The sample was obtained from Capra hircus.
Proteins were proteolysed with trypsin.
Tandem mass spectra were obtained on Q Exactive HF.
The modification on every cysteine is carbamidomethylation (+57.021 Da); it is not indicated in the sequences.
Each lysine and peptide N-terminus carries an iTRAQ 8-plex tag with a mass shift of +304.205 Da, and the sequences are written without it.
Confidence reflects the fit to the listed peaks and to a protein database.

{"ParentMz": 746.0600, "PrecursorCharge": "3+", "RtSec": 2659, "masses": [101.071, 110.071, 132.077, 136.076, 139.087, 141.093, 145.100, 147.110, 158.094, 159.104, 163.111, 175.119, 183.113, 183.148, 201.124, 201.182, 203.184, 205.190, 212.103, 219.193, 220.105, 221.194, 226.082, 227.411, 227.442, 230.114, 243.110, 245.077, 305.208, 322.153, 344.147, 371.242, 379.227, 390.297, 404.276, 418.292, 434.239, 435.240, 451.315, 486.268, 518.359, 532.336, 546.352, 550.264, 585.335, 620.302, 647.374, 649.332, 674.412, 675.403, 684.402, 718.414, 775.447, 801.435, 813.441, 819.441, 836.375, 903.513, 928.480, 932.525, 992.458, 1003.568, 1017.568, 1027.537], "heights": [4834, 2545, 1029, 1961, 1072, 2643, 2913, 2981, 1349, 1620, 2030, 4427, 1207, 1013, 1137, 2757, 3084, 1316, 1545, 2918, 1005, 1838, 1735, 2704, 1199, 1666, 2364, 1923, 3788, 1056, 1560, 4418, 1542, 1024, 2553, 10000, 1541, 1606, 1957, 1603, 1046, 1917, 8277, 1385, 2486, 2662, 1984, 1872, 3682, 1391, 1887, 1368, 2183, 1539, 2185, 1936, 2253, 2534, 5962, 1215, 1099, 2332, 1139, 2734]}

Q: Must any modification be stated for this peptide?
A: Yes, as follows: oxidation on M15.

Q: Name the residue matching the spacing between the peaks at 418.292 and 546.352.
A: Delta = 128.060; match: glutamine (Q) (residue mass 128.059).

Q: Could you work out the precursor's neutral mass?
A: By the relation M = (m/z − 1.00728) × 3, M is 2235.158 Da.

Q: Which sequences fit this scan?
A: LQQTQNQVDEVVDIM(ox)R
P(correct): 90%

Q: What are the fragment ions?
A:
175.119 → y1
322.153 → y2
435.240 → y3
550.264 → y4
649.332 → y5
992.458 → y8
418.292 → b1
546.352 → b2
674.412 → b3
775.447 → b4
903.513 → b5
1017.568 → b6
158.094 → y1-17
371.242 → y3-64
486.268 → y4-64
585.335 → y5-64
684.402 → y6-64
813.441 → y7-64
1027.537 → y9-64
390.297 → a1
518.359 → a2
101.071 → immonium Q

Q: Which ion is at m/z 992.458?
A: You are looking at y8 at m/z 992.458, which corresponds to the last 8 residues (DEVVDIMR), charge 1+.